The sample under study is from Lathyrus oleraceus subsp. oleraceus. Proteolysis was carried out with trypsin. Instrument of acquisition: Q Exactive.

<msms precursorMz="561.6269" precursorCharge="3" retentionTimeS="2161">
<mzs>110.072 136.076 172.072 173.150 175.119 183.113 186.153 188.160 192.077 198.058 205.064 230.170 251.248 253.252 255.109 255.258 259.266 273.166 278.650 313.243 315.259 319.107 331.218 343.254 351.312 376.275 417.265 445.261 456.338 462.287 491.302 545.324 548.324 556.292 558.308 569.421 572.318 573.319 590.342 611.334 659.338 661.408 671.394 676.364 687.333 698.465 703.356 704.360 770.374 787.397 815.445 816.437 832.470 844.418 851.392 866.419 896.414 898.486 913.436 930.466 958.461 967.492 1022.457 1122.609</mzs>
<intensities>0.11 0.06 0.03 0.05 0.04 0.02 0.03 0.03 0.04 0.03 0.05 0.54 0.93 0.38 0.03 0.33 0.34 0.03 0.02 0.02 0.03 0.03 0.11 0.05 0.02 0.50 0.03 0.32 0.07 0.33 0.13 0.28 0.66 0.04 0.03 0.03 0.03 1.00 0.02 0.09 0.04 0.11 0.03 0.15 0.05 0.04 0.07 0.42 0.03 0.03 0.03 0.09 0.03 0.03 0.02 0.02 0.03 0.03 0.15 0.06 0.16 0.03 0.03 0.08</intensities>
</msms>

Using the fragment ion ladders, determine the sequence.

Neutral mass 1681.859 Da (precursor m/z 561.6269, 3+).

y series, read from the C-terminus, starting from water plus a proton (19.018):
y1 376.275: +357.257 = K(+229.16)
y2 491.302: +115.027 = D
y3 548.324: +57.022 = G
y4 661.408: +113.084 = L/I
y6 832.470: +171.062 = maybe G + N; order not shown
From: last y ion; to: whole peptide (MH+); difference: 850.40 = a gap, not read here

Take a proton (1.007) as the start and read the b series from the N-terminus:
b1 331.218: +330.211 = T with the terminal +229.16
b2 445.261: +114.043 = N
b3 573.319: +128.058 = Q
b4 704.360: +131.041 = M
b5 851.392: +147.032 = M(+15.99)
b7 1022.457: +171.065 = maybe G + N; order not shown

Combined: [TMT6plex]-TNQMM[Oxidation](171.065 Da)LGDK[TMT6plex]. These steps give only the mass of each gap. L stands for leucine or isoleucine, which have the same mass.

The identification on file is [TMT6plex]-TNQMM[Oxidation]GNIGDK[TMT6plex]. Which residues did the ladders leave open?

The gap of 171.065 is GN, calculated 171.064.
Its calculated mass is 1681.853 Da, and the precursor gives 1681.859.

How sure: almost certain
Identified fragments:
- int(GN), 172.072
- int(M[Oxidation]G), 205.064
- cleaved tag, 230.170
- int(M[Oxidation]GN), 319.107
- b1, 331.218
- y1, 376.275
- a2, 417.265
- b2, 445.261
- y2, 491.302
- a3, 545.324
- y3, 548.324
- b3-17, 556.292
- b3, 573.319
- y4, 661.408
- a4, 676.364
- b4-17, 687.333
- b4, 704.360
- b5-64, 787.397
- y6-17, 815.445
- y6, 832.470
- b6-64, 844.418
- b5, 851.392
- b7-64, 958.461
- b7, 1022.457